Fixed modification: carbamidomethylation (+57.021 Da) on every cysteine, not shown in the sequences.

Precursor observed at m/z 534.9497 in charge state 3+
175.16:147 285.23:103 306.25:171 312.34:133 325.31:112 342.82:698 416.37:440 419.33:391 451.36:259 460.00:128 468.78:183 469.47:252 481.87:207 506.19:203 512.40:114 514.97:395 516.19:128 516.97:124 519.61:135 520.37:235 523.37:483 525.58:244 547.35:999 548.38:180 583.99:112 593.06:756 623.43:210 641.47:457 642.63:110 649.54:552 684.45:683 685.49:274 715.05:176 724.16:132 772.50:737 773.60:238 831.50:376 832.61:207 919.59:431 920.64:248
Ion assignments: 175.16 y1 +R | 306.25 y2 +M | 419.33 y3 +L | 547.35 y4 +Q | 684.45 y5 +H | 342.82 y5^2+ | 831.50 y6 +F | 416.37 y6^2+ | 481.87 y7^2+ +M | 724.16 y12^2+ | 469.47 b4 | 641.47 b6 +AT | 772.50 b7 +M | 919.59 b8 +F | 593.06 b10^2+ +HQ | 649.54 b11^2+ +L | 312.34 b6-H2O^2+ | 583.99 b10-H2O^2+ | 512.40 a5 | 451.36 b4-H2O or b8-H2O^2+ | 523.37 b5-NH3 or y8-H2O^2+ | 715.05 b12^2+ or y12-H2O^2+ | 548.38 y4 iso1 | 642.63 b6 iso1 | 685.49 y5 iso1 | 773.60 b7 iso1 | 832.61 y6 iso1 | 920.64 b8 iso1
Interpretation: RLAQATMFHQLMR
Probability correct: 99%
Formula: C69H115N23O17S2
Precursor error: -0.6 ppm
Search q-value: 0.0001
From protein: Uncharacterized protein (Tb11.01.6285, Q381W9)
Position in protein: 8-20
Order not shown by the fragments: L2-Q4, A5-T6

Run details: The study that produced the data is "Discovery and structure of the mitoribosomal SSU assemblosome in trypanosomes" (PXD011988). Sample organism: Trypanosoma brucei brucei TREU927. Sample conditions: strain: TREU927; material: affinity-purified mitoribosomal small subunit assembly intermediate. Digested with trypsin. The instrument was LTQ Orbitrap Elite. Fragment tolerance: 0.5 m/z.